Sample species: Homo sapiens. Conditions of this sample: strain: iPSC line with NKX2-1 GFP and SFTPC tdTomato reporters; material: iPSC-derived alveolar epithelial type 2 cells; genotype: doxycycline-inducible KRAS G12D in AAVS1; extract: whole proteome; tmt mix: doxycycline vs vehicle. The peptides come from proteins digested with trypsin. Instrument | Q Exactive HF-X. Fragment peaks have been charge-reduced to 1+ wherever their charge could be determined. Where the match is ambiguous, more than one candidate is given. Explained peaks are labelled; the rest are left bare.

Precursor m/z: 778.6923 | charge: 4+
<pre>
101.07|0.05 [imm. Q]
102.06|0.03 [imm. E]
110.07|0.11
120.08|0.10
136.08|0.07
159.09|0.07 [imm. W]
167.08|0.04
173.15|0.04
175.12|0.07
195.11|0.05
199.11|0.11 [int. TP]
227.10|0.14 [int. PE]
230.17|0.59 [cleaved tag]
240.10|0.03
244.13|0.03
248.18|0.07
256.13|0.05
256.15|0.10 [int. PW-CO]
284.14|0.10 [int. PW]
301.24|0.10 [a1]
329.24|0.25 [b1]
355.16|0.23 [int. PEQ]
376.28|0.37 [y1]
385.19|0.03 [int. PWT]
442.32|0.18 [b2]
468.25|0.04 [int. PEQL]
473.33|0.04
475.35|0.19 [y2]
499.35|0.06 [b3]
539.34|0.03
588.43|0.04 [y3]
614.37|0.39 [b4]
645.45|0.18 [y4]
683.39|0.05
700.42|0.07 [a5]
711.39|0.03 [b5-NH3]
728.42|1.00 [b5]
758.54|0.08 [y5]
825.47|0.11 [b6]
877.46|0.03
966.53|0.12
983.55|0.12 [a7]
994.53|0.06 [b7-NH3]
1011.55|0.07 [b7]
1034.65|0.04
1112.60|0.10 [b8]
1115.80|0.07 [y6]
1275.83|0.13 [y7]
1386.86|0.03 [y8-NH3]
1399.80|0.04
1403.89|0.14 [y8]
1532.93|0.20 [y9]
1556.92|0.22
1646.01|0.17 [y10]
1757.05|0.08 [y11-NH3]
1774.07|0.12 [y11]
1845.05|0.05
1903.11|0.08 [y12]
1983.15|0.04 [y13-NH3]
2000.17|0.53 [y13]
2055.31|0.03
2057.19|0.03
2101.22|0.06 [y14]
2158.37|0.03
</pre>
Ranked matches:
- [TMT6plex]-VIGDNPWTPEQLEQC[Carbamidomethyl]K[TMT6plex]LGIVK[TMT6plex]: secure, 99%
Modifications: a TMT 6/10/11-plex tag on the N-terminus, carbamidomethylation on C15, a TMT 6/10/11-plex tag on K16 and a TMT 6/10/11-plex tag on K21
Theoretical neutral mass: 3110.7407 Da
Precursor mass error: -0.2 ppm
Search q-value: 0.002
From protein: Proteasome adapter and scaffold protein ECM29 (ECPAS, Q5VYK3)
Position in protein: 229-249
Residues whose order the peaks leave open: none